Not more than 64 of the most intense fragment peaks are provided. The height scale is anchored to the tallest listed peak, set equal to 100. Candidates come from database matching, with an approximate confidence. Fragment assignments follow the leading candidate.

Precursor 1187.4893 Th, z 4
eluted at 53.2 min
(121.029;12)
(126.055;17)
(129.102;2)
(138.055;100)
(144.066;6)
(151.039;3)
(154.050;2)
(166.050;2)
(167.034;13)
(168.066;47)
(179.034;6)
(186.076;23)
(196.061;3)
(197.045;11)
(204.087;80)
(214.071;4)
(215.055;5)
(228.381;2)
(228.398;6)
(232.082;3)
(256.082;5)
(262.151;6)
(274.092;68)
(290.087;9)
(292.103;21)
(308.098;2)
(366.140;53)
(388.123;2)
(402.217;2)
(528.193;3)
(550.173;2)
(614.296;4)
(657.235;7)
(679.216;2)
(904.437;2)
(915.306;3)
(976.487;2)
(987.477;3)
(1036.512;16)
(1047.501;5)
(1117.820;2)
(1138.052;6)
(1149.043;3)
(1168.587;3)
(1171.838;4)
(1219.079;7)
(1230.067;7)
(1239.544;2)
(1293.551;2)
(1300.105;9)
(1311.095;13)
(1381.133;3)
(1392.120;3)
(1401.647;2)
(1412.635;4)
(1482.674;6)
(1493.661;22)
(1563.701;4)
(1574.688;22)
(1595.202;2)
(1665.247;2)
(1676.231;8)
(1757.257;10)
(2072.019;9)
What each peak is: 138.055 [HexNAc fragment oxonium], 144.066 [HexNAc fragment oxonium], 168.066 [HexNAc-2H2O oxonium], 186.076 [HexNAc-H2O oxonium], 204.087 [HexNAc oxonium], 262.151 [y2], 274.092 [NeuAc-H2O oxonium], 290.087 [NeuGc-H2O oxonium], 292.103 [NeuAc oxonium], 308.098 [NeuGc oxonium], 366.140 [HexHexNAc oxonium], 402.217 [b3], 528.193 [Hex2HexNAc oxonium], 614.296 [b5], 657.235 [HexHexNAcNeuAc oxonium], 1036.512 [Y1^2], 1138.052 [Y2^2], 1168.587 [b10], 1219.079 [Y3^2], 1300.105 [Y4^2], 1381.133 [Y5^2], 2072.019 [Y1]
Top candidate: KLC(cam)PDC(cam)PLLAPLN(HexNAc5Hex6NeuAc2NeuGc1)DSR via the M+1 peak
How sure: probable, 90%
Runners-up: -
Mods: carbamidomethylation on C3, carbamidomethylation on C6 and an N-glycan of composition HexNAc5Hex6NeuAc2NeuGc1 on N13
Elemental formula: C188H309N31O105S2
Monoisotopic mass: 4744.9234 Da
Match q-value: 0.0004
Protein match: Alpha-2-HS-glycoprotein (AHSG, P12763)
Protein positions: 144-159
Taxon: Bos taurus
Neutral mass: 4745.928 Da (M+1 peak)
Residues the ladder does not order: K1-C3, P4-D5, C6-A10, P11-D14, S15-R16

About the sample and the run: Species in the dataset: Spodoptera frugiperda and Trichoplusia ni. Qualitative glycoproteomic survey of the native N-glycoproteome of insect cell lines used for recombinant protein production, looking for non-human glycan features such as phosphorylcholine and glucuronic acid. Whole-cell tryptic digests were enriched for glycopeptides by ion-pairing HILIC, and individual fractions were analysed by LC-MS/MS. These runs are fractions of a single pooled Sf9 sample. Sf9 cells grown 4 days in plain IPL-41 medium, lysed in urea, reduced, alkylated and trypsin-digested; C18-SPE cleanup, then IP-HILIC (TSK-Amide 80) glycopeptide fractionation; data-dependent nanoLC-ESI-MS/MS on an Orbitrap Exploris 480. The protease here was trypsin. The data come from Orbitrap Exploris 480.